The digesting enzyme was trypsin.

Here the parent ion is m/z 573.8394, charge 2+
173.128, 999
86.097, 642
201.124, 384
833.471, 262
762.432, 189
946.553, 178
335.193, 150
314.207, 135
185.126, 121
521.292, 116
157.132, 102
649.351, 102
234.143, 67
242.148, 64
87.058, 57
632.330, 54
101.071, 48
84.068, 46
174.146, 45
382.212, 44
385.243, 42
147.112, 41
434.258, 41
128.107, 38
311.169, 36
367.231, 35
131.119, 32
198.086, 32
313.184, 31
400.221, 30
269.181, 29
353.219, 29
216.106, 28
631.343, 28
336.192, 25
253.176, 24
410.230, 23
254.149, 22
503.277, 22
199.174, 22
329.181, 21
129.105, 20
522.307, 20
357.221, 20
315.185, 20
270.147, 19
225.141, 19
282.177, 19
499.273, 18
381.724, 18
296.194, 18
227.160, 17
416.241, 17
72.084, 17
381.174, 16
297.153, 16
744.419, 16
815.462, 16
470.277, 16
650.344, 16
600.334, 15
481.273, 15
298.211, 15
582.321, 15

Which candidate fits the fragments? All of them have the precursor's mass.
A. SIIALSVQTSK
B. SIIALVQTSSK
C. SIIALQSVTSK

Answer: C, SIIALQSVTSK. Ion matches (b and y): 11 for A, 10 for B and 13 for C.

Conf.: 99%
Labelled peaks:
- 86.097: immonium L/I
- 101.071: immonium Q
- 129.105: y1-18
- 147.112: y1
- 157.132: internal-IA-28
- 173.128: a2
- 185.126: internal-IA
- 201.124: b2
- 234.143: y2
- 242.148: internal-LQ
- 296.194: b3-18
- 298.211: internal-IIA
- 311.169: internal-LQS-18
- 313.184: internal-ALQ
- 314.207: b3
- 329.181: internal-LQS
- 335.193: y3
- 336.192: y3 iso1
- 367.231: b4-18
- 381.724: y7^2+
- 385.243: b4
- 400.221: internal-ALQS
- 416.241: y4-18
- 434.258: y4
- 503.277: y5-18
- 521.292: y5
- 631.343: y6-18
- 632.330: y6-17
- 649.351: y6
- 650.344: y6 iso1
- 744.419: y7-18
- 762.432: y7
- 815.462: y8-18
- 833.471: y8
- 946.553: y9